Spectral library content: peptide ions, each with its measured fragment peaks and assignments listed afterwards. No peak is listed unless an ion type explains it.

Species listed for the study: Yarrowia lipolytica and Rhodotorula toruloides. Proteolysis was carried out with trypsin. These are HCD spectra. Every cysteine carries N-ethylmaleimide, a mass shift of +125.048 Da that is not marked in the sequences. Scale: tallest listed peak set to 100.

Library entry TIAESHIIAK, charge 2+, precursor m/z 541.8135
129.10 3 y1-H2O+
130.09 2 y1-NH3+
147.11 4 y1+
187.14 91 a2+
200.14 1 y2-H2O+
201.09 2 internal AE
215.14 24 b2+
218.15 5 y2+
286.18 4 b3+
288.12 1 internal AES
331.23 4 y3+
334.71 1 y6++
338.18 1 internal SHI
415.22 2 b4+
425.18 3 internal AESH
434.75 24 y8++
444.32 3 y4+
467.22 1 internal ESHI
491.29 8 y9++
532.81 3 p-H2O++
581.38 4 y5+
639.31 2 b6+
668.41 12 y6+
752.40 3 b7+
779.45 1 y7-H2O+
797.45 13 y7+
850.48 3 y8-H2O+
865.48 3 b8+
868.49 100 y8+
936.52 3 b9+
P(correct): 99%

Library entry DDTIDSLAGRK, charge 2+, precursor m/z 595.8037
129.10 7 y1-H2O+
147.11 4 y1+
203.07 6 a2+
231.06 20 b2+
304.11 5 a3+
314.10 28 b3-H2O+
330.16 5 internal DTI
332.11 46 b3+
360.23 13 y3+
373.71 7 y7++
427.18 11 b4-H2O+
430.25 13 y8++
431.27 23 y4+
445.19 5 b4+
471.77 5 y9-H2O++
480.78 38 y9++
538.29 18 y10++
544.35 14 y5+
586.80 36 p-H2O++
631.39 43 y6+
728.41 6 y7-H2O+
729.39 5 y7-NH3+
746.41 100 y7+
859.50 28 y8+
960.54 14 y9+
P(correct): 99%

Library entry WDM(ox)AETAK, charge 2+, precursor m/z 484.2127
129.10 10 y1-H2O+
130.09 8 y1-NH3+
147.11 14 y1+
159.09 42 imm(W)
218.15 6 y2+
219.08 1 internal M(ox)A
302.11 5 b2+
319.20 10 y3+
448.24 3 y4+
449.15 2 b3+
452.21 2 p-CH4SO++
475.70 100 p-NH3++
519.28 11 y5+
602.32 9 y6-CH4SO+
666.31 22 y6+
717.34 21 y7-CH4SO+
763.33 2 y7-H2O+
781.34 51 y7+
P(correct): 99%

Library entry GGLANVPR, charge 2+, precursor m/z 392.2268
112.09 4 imm(R-NH3)
115.05 2 b2+
157.13 7 internal LA-CO
158.09 3 y1-NH3+
175.12 10 y1+
185.13 4 internal LA
186.09 3 internal AN
200.14 3 a3+
228.13 21 b3+
255.14 17 y2-NH3+
271.18 2 a4+
272.17 28 y2+
299.17 3 b4+
335.21 3 y6++
371.24 14 y3+
396.18 4 b5-NH3+
468.25 7 y4-NH3+
485.28 68 y4+
556.32 100 y5+
669.41 3 y6+
P(correct): 99%

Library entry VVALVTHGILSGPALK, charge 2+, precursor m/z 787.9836
110.07 3 imm(H)
129.10 6 y1-H2O+
130.09 5 y1-NH3+
147.11 13 y1+
171.15 19 a2+
199.14 22 b2+
239.11 5 internal TH
260.20 10 y2+
270.18 53 b3+
284.20 10 internal VAL
355.27 13 a4+
383.26 45 b4+
385.24 3 internal ALVT
428.29 8 y4+
454.34 6 a5+
482.33 14 b5+
485.31 17 y5+
496.80 14 y10++
547.32 18 y11++
572.34 22 y6+
583.38 6 b6+
596.86 17 y12++
622.87 3 b13++
649.39 4 b14-H2O++
653.40 26 y13++
685.42 21 y7+
688.92 57 y14++
692.44 5 a7+
702.43 7 b7-H2O+
720.44 13 b7+
738.45 13 y15++
777.46 9 b8+
778.98 18 p-H2O++
798.51 8 y8+
855.53 62 y9+
862.54 3 a9+
890.54 17 b9+
992.59 61 y10+
1003.63 18 b10+
1072.65 6 b11-H2O+
1075.63 3 y11-H2O+
1090.66 10 b11+
1093.63 100 y11+
1129.67 6 b12-H2O+
1147.68 13 b12+
1192.70 43 y12+
1305.78 10 y13+
1315.77 21 b14+
1376.82 18 y14+
1428.85 16 b15+
P(correct): 99%